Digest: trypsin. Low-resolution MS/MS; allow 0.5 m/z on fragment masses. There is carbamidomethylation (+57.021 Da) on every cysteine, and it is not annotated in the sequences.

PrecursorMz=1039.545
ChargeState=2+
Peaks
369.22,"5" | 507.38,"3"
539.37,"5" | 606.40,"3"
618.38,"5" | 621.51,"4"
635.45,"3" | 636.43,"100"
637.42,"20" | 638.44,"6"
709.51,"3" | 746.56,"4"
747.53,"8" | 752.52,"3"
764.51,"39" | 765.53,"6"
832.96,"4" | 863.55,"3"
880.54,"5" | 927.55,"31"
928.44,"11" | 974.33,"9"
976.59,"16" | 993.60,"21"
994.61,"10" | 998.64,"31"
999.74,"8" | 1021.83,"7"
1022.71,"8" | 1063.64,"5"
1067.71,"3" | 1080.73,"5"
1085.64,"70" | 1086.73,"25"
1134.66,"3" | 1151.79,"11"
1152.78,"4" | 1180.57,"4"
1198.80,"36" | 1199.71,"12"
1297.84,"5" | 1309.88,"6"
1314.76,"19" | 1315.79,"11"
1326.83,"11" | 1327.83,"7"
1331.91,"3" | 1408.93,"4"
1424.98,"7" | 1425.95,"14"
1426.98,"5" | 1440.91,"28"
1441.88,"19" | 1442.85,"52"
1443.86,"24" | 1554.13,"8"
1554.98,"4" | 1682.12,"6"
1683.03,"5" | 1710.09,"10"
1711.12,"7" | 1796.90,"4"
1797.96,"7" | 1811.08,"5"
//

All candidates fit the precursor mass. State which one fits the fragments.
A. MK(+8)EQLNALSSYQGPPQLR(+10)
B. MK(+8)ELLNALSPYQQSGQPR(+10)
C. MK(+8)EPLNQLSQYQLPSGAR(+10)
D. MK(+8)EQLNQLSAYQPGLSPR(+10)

The answer is D.

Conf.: firm, 99%
Labelled peaks: y5 at 539.37, y6 at 636.43, y7 at 764.51, y8 at 927.55, y9 at 998.64, y10 at 1085.64, y11 at 1198.80, y12 at 1326.83, y13 at 1440.91, y16 at 1811.08, y17++ at 974.33, b5 at 638.44, b6 at 752.52, b7 at 880.54, b8 at 993.60, b9 at 1080.73, b10 at 1151.79, b11 at 1314.76, b12 at 1442.85, b15 at 1710.09, b16 at 1796.90, y6-H2O at 618.38, y7-H2O at 746.56, y7-NH3 at 747.53, y10-H2O at 1067.71, y12-NH3 at 1309.88, b4-H2O at 507.38, b5-NH3 at 621.51, b7-NH3 at 863.55, b8-NH3 at 976.59, b9-NH3 at 1063.64, b10-NH3 at 1134.66, b11-NH3 at 1297.84, y6 isotope at 637.42, y7 isotope at 765.53, y8 isotope at 928.44, b8 isotope at 994.61, y9 isotope at 999.74, y10 isotope at 1086.73, b10 isotope at 1152.78, y11 isotope at 1199.71, b11 isotope at 1315.79, y12 isotope at 1327.83, y13 isotope at 1441.88, b12 isotope at 1443.86, b15 isotope at 1711.12